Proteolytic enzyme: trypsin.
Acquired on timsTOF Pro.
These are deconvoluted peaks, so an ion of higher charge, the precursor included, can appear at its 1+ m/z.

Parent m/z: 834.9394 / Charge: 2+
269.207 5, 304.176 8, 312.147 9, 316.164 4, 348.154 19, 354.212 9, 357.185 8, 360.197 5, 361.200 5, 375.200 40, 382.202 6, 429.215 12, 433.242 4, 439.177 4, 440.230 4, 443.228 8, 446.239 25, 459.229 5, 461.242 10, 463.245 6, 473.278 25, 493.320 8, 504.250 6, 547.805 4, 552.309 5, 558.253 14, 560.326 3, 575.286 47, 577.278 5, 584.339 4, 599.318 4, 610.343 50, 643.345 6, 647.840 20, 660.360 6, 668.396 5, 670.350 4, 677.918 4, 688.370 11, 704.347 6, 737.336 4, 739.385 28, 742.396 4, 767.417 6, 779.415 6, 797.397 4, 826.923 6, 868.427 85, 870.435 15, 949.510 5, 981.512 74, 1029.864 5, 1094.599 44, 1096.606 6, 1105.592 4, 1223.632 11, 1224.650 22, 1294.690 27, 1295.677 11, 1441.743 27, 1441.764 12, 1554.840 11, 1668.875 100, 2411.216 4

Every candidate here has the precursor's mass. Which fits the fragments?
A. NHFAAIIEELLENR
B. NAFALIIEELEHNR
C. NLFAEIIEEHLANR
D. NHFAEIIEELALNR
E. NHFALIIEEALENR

C
In terms of matched b and y ions, the counts are 2 for A, 3 for B, 17 for C, 2 for D and 1 for E.

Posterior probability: 0.99
Peak annotations: y3 (360.197); y4 (473.278); y5 (610.343); y6 (739.385); y7 (868.427); y8 (981.512); y9 (1094.599); y9^2+ (547.805); y10 (1223.632); y11 (1294.690); y11^2+ (647.840); y12 (1441.743); y13 (1554.840); b3 (375.200); b4 (446.239); b5 (575.286); b6 (688.370); b4-NH3 (429.215); b5-NH3 (558.253); b6-H2O (670.350); parent (1668.875); int. FAE (348.154); int. LFAE (461.242)